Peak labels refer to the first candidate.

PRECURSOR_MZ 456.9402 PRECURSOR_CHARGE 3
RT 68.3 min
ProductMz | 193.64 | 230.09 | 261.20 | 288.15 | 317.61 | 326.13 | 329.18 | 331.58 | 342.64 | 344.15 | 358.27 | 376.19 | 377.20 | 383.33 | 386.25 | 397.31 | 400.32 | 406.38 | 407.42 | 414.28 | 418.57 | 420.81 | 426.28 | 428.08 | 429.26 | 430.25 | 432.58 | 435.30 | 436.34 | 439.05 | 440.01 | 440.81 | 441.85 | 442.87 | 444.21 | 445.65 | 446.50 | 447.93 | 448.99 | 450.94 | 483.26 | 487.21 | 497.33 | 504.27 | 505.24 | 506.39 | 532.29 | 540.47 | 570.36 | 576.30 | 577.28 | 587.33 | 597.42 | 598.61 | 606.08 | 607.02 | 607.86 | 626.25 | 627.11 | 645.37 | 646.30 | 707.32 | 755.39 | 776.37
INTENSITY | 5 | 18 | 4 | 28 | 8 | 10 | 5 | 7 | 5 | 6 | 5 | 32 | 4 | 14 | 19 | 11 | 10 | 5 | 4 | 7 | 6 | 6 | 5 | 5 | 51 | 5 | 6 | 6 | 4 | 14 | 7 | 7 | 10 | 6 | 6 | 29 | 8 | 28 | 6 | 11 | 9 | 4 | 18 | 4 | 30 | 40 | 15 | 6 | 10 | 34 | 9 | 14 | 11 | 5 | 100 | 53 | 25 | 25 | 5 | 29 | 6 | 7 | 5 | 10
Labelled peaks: y1 376.19; y2 505.24; y3 576.30; y4 707.32; b1 386.25; b4²⁺ 397.31; b6²⁺ 497.33; y2-H2O 487.21; b2-NH3 532.29; b3-NH3 645.37; p-H2O³⁺ 450.94; y1 M+1 377.20; y3 M+1 577.28; b3-NH3 M+1 646.30
Call: [TMT6plex]-RYLMAEK[TMT6plex]
How sure: high
PTMs: a TMT 6/10/11-plex tag on the N-terminus and a TMT 6/10/11-plex tag on K7
Theoretical neutral mass: 1367.8001 Da
Precursor mass error: -1.0 ppm
Share of listed intensity explained: 25%
Bonds covered: 5 of 6
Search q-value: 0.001
Observed mass: 1367.799 Da
Cleavage: one end was not made by the enzyme

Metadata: Sample organism: Mus musculus. The protease used was trypsin. The spectra come from Orbitrap Fusion Lumos, and fragmentation was by CID. Fragments were measured at unit resolution, so match them within 0.5 m/z.